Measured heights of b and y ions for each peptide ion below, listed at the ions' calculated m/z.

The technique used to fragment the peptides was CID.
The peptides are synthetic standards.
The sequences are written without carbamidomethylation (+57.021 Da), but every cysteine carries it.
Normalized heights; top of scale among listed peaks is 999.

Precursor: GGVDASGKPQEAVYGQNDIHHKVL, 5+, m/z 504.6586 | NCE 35
180.136 1 y3++
211.799 4 y5+++
214.119 19 b3+
231.170 5 y2+
248.666 1 y4++
287.836 5 y7+++
317.195 9 y5++
329.146 20 b4+
336.669 21 b8++
359.265 7 y3+
368.537 7 y9+++
373.737 41 y6++
385.196 10 b9++
387.544 56 y10+++
441.898 626 y11+++
449.225 21 b10++
474.921 182 y12+++
487.215 81 b6+
498.600 23 y13+++
513.746 84 b11++
541.614 39 y14+++
544.236 51 b7+
549.265 390 b12++
552.301 90 y9++
580.812 494 y10++
584.301 37 y15+++
598.799 350 b13++
616.651 36 y16+++
633.383 24 y5+
659.350 19 y17+++
662.344 999 y11++
672.331 40 b8+
675.320 3 b20+++
678.357 90 y18+++
680.331 16 b14++
707.368 163 y19+++
708.841 22 b15++
711.878 141 y12++
731.047 55 y20+++
746.467 4 y6+
747.397 32 y13++
769.384 8 b9+
769.389 8 y21+++
772.871 8 b16++
802.412 3 y22+++
821.419 6 y23+++
829.892 3 b17++
861.494 6 y7+
875.947 1 y15++
887.406 2 b18++
897.442 4 b10+
924.474 3 y16++
943.948 1 b19++
1012.477 2 b20++
1026.485 3 b11+
1096.066 1 y20++
1097.522 10 b12+
1196.591 2 b13+
1231.625 1 y23++

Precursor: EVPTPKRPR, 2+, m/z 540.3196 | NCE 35
175.119 121 y1+
229.118 34 b2+
272.172 74 y2+
326.171 12 b3+
327.214 113 y5++
377.738 30 y6++
426.264 704 y7++
427.219 4 b4+
428.273 24 y3+
453.264 74 b8++
475.798 999 y8++
524.271 22 b5+
652.366 3 b6+
653.421 119 y5+
754.468 30 y6+
808.468 20 b7+
851.521 92 y7+
905.520 42 b8+

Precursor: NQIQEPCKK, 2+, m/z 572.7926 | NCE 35
243.109 604 b2+
275.208 33 y2+
331.171 6 y5++
356.193 371 b3+
395.200 3 y6++
435.238 44 y3+
451.742 116 y7++
484.251 118 b4+
499.740 37 b8++
515.771 134 y8++
532.291 701 y4+
613.294 227 b5+
661.334 260 y5+
710.347 5 b6+
789.392 663 y6+
870.377 48 b7+
902.476 999 y7+
998.472 79 b8+
1030.535 3 y8+

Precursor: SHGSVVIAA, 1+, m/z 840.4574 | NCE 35
274.176 7 y3+
282.120 8 b3+
369.152 26 b4+
468.220 140 b5+
472.313 6 y5+
559.345 16 y6+
567.289 438 b6+
616.366 28 y7+
680.373 980 b7+
751.410 999 b8+

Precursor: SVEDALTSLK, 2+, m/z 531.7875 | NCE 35
187.108 307 b2+
260.197 9 y2+
281.184 2 y5++
316.150 44 b3+
347.229 90 y3+
374.216 2 y7++
431.177 116 b4+
438.737 62 y8++
448.277 132 y4+
488.271 15 y9++
502.214 56 b5+
561.361 86 y5+
615.298 68 b6+
632.398 50 y6+
716.346 64 b7+
747.425 206 y7+
803.378 11 b8+
876.467 999 y8+
916.462 18 b9+
975.536 2 y9+

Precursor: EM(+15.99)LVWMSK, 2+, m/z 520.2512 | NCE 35
147.113 1 y1+
234.145 61 y2+
276.136 2 y4++
277.085 20 b2+
365.185 361 y3+
382.212 7 y6++
390.169 16 b3+
489.238 23 b4+
551.265 999 y4+
650.333 132 y5+
675.317 6 b5+
763.417 114 y6+
806.358 10 b6+
893.390 4 b7+
910.453 4 y7+

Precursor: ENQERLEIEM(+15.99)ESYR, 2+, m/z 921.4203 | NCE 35
338.182 30 y2+
372.151 7 b3+
425.214 253 y3+
450.215 22 b7++
472.213 3 y7++
501.194 27 b4+
536.734 7 y8++
554.257 72 y4+
571.278 12 b9++
593.276 19 y9++
644.796 16 b10++
657.295 112 b5+
671.327 234 y10++
701.292 231 y5+
709.317 14 b11++
770.379 67 b6+
799.878 33 y12++
830.335 133 y6+
856.899 999 y13++
899.422 360 b7+
943.419 121 y7+
1012.506 101 b8+
1072.462 74 y8+
1141.548 446 b9+
1185.546 92 y9+
1288.584 45 b10+
1417.626 155 b11+
1504.658 30 b12+
1667.722 69 b13+
1712.791 6 y13+

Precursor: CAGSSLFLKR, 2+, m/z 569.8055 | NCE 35
175.119 115 y1+
232.075 158 b2+
289.096 142 b3+
303.214 104 y2+
338.729 13 y5++
376.129 58 b4+
382.245 37 y6++
416.298 261 y3+
454.272 275 y8++
463.161 33 b5+
489.790 172 y9++
563.366 337 y4+
576.245 14 b6+
676.450 232 y5+
723.313 34 b7+
763.482 512 y6+
836.397 39 b8+
850.515 239 y7+
907.536 999 y8+
964.492 60 b9+
978.573 55 y9+

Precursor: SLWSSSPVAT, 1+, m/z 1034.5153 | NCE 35
290.171 1 y3+
387.203 488 b3+
387.224 488 y4+
474.235 203 b4+
474.256 203 y5+
561.267 67 b5+
561.288 67 y6+
648.299 365 b6+
648.320 365 y7+
745.352 28 b7+
834.399 378 y8+
844.420 371 b8+
915.457 999 b9+
947.483 1 y9+

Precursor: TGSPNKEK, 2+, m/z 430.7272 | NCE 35
147.113 152 y1+
159.076 164 b2+
246.108 210 b3+
276.155 101 y2+
293.153 55 b6++
308.177 132 y5++
343.161 33 b4+
351.693 741 y6++
357.674 80 b7++
380.203 125 y7++
404.250 117 y3+
518.293 20 y4+
585.299 76 b6+
615.346 999 y5+
702.378 188 y6+
714.342 98 b7+
759.400 103 y7+

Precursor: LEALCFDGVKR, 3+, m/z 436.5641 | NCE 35
152.111 45 y2++
175.119 29 y1+
201.645 9 y3++
230.156 94 y4++
243.134 911 b2+
287.669 9 y5++
303.214 28 y2+
314.171 141 b3+
361.203 50 y6++
402.282 44 y3+
427.255 37 b4+
441.219 159 y7++
459.304 74 y4+
567.287 3 b10++
574.331 49 y5+
587.286 13 b5+
597.800 999 y10++
721.399 37 y6+
734.354 3 b6+
849.381 23 b7+
881.430 24 y7+
906.403 1 b8+
994.514 1 y8+
1005.471 1 b9+

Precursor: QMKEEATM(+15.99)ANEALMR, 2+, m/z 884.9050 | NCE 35
260.106 3 b2+
388.201 4 b3+
409.689 3 b7++
419.243 2 y3+
476.223 7 y8++
490.281 503 y4+
517.244 21 b4+
526.747 7 y9++
562.265 272 y10++
575.747 9 b10++
619.323 999 y5+
626.787 153 y11++
640.268 11 b11++
646.286 2 b5+
717.324 14 b6+
732.329 6 b13++
755.355 11 y13++
797.849 7 b14++
804.403 21 y7+
818.371 10 b7+
820.876 18 y14++
951.439 6 y8+
965.407 4 b8+
1052.486 2 y9+
1123.523 83 y10+
1150.487 7 b10+
1252.566 30 y11+
1279.529 264 b11+
1350.566 9 b12+
1381.609 5 y12+
1509.704 54 y13+
1594.691 30 b14+

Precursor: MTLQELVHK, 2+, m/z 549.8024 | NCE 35
233.095 242 b2+
284.172 336 y2+
346.180 58 b3+
377.216 33 y6++
383.240 287 y3+
433.758 999 y7++
474.238 103 b4+
476.750 22 b8++
484.282 497 y8++
496.324 325 y4+
603.281 97 b5+
625.367 681 y5+
716.365 153 b6+
753.425 829 y6+
815.433 161 b7+
866.509 983 y7+
952.492 504 b8+
967.557 281 y8+

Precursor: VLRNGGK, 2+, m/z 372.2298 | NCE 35
147.113 386 y1+
204.134 60 y2+
213.160 215 b2+
242.156 78 b4++
261.156 119 y3+
266.154 191 y5++
299.177 111 b6++
322.696 561 y6++
375.199 24 y4+
483.304 136 b4+
531.300 969 y5+
540.325 224 b5+
597.347 999 b6+
644.384 268 y6+